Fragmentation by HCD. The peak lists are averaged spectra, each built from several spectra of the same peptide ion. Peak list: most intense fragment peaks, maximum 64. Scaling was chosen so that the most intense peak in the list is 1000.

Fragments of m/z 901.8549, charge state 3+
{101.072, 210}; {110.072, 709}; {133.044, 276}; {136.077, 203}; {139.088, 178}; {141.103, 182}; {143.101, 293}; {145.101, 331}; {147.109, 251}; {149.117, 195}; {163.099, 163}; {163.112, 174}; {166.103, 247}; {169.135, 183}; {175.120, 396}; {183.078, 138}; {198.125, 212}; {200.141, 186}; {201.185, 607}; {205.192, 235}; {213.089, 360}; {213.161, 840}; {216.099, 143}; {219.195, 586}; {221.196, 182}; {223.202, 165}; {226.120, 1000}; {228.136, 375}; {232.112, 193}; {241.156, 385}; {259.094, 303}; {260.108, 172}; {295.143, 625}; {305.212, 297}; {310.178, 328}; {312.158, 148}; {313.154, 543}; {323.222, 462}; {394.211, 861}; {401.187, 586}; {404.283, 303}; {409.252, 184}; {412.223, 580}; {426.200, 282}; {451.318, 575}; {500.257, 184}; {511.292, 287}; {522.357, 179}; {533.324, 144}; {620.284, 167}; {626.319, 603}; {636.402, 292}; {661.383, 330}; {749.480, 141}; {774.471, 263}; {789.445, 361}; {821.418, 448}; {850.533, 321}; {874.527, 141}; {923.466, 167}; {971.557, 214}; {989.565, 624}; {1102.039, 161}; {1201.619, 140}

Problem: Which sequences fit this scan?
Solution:
1) (+304.21)-VEQISQPDVNINLVTLNAK(+304.21): very strong

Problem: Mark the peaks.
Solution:
101.07 immonium Q
305.21 cleaved tag
404.28 b1
451.32 y1
522.36 y2
533.32 b2
636.40 y3
661.38 b3
749.48 y4
774.47 b4
850.53 y5
971.56 b6-H2O
989.57 b6

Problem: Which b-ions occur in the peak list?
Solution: b1, b2, b3, b4 and b6.